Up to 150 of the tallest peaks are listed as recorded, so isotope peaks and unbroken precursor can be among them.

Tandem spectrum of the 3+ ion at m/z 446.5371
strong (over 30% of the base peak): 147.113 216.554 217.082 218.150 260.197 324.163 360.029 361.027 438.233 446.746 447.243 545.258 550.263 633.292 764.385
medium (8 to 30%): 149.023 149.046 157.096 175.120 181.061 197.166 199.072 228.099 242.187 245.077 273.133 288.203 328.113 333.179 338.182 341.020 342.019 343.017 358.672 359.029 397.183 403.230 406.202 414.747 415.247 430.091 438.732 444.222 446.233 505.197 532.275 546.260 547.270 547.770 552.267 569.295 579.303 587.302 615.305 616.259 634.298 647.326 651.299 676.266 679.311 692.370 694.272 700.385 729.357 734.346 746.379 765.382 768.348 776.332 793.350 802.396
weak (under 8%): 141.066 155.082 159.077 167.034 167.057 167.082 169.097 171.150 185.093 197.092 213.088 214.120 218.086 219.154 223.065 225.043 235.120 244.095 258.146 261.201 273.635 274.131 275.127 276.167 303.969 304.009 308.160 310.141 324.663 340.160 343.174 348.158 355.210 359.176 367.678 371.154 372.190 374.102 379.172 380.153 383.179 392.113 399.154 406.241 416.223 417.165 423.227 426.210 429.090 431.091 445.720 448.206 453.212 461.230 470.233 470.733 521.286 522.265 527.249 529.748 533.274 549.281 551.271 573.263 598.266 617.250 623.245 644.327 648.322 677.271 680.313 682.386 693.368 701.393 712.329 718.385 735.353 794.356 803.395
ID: DEGPHSAVPDDAK - 99%
Molecular formula: C55H84N16O23 | Monoisotopic mass: 1336.5895 Da | Precursor mass error: -0.0 ppm | Matched intensity: 22% | Cleavages seen: 10 of 12 | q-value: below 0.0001 | Source protein: Nucleosome assembly protein 1-like 5 (NAP1L5, Q1RMM5) | Order not shown by the fragments: D1-E2, G3-P4
Fragment assignments:
- 147.11: y1
- 217.08: a2
- 218.09: a2 M+1
- 218.15: y2
- 219.15: y2 M+1
- 245.08: b2
- 258.15: int SAV
- 273.13: y5++
- 273.64: y5++ M+1
- 328.11: int PDD
- 333.18: y3
- 371.15: a4
- 379.17: int GPHS
- 397.18: b8++
- 399.15: b4
- 448.21: y4
- 461.23: y9-H2O++
- 470.23: y9++
- 527.25: y5-H2O
- 545.26: y5
- 546.26: y5 M+1
- 547.27: y11++
- 547.77: y11++ M+1
- 623.25: b6
- 644.33: y6
- 676.27: b7-H2O
- 677.27: b7-H2O M+1
- 694.27: b7
- 793.35: b8
- 794.36: b8 M+1
- 802.40: y8
- 803.40: y8 M+1

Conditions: Biological source: Bos taurus. The sample: material: testes parenchyma. Proteolytic enzyme: trypsin. The peptide ions were fragmented by HCD; the mass spectrometer was Q Exactive.